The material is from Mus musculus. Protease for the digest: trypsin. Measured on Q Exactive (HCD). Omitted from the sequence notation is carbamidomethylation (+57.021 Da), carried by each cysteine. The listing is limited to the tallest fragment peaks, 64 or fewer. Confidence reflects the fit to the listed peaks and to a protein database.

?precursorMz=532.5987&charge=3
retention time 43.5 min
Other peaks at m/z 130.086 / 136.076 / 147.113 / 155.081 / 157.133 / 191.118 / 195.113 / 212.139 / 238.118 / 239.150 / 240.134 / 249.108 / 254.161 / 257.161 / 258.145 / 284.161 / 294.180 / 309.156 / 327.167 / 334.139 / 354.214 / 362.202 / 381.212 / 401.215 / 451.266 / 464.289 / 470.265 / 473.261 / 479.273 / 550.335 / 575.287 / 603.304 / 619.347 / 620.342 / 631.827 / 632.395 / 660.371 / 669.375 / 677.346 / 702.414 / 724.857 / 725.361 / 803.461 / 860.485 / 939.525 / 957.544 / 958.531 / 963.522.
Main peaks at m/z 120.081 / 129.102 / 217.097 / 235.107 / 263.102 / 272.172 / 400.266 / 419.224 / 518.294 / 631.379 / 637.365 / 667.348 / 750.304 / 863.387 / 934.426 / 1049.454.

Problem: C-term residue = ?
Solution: K = lysine.

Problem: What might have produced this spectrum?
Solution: FDAIYRGEEDPRK (confidence 99%)

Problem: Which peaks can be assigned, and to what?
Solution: 120.081 = F immonium | 129.102 = y1-H2O+ | 130.086 = y1-NH3+ | 136.076 = Y immonium | 147.113 = y1+ | 235.107 = a2+ | 254.161 = int PR | 263.102 = b2+ | 334.139 = b3+ | 400.266 = y3+ | 575.287 = y9++ | 631.827 = y10++ | 667.348 = y11++ | 724.857 = y12++ | 725.361 = y12++ iso1

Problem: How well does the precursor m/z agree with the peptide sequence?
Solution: The error is +0.2 ppm, given a calculated m/z of 532.5986.